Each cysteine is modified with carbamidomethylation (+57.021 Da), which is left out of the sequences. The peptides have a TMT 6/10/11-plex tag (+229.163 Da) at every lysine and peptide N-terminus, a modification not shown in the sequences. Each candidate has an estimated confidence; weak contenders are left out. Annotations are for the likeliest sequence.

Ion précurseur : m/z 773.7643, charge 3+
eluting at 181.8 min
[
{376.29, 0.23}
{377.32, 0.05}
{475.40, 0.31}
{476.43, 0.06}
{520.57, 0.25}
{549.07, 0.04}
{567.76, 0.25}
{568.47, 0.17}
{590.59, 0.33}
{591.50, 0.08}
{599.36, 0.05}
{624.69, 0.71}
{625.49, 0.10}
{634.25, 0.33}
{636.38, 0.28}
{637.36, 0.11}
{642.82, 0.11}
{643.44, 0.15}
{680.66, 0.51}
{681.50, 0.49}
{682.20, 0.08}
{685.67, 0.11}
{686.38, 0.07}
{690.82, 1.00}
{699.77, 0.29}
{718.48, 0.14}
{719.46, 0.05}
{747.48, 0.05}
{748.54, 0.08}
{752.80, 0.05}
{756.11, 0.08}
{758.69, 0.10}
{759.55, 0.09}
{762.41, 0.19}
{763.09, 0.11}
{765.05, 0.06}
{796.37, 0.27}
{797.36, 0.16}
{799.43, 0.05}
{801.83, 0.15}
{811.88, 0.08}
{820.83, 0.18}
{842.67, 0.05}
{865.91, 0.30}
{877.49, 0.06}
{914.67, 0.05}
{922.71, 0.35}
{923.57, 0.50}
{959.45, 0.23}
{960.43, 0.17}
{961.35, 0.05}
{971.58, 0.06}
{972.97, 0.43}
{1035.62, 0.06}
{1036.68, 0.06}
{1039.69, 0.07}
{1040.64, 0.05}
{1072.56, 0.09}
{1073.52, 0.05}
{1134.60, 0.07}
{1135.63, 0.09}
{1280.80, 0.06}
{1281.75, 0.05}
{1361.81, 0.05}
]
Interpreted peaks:
| m/z | ion |
|---|---|
| 376.29 | y1 |
| 377.32 | y1 M+1 |
| 475.40 | y2 |
| 476.43 | y2 M+1 |
| 520.57 | b7++ |
| 549.07 | b8++ |
| 567.76 | b3 |
| 590.59 | y3 |
| 591.50 | y3 M+1 |
| 599.36 | b9++ |
| 634.25 | b10-H2O++ |
| 642.82 | b10++ |
| 680.66 | b4 |
| 690.82 | b11-H2O++ |
| 699.77 | b11++ |
| 718.48 | y4 |
| 719.46 | y4 M+1 |
| 758.69 | y5-NH3 |
| 763.09 | y12-H2O++ |
| 801.83 | b13++ |
| 820.83 | y13++ |
| 865.91 | b14++ |
| 922.71 | y6 |
| 972.97 | b16++ |
| 1035.62 | y7 |
| 1039.69 | b7 |
| 1040.64 | b7 M+1 |
| 1280.80 | y10 |
| 1281.75 | y10 M+1 |
Possible peptides:
#1 ISHLPFDGTSLFGQDVK (99%)
PTMs: only the fixed ones
Molecular formula: C101[13C]8H169N23[15N]2O30
Theoretical neutral mass: 2318.2676 Da
Bond coverage: 11 of 16
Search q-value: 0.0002
Taxon: Homo sapiens

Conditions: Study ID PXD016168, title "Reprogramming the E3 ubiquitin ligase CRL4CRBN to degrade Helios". Source species: Homo sapiens. The digest was prepared with trypsin. Measured on Orbitrap Fusion Lumos (CID). Low-resolution MS/MS; allow 0.5 m/z on fragment masses.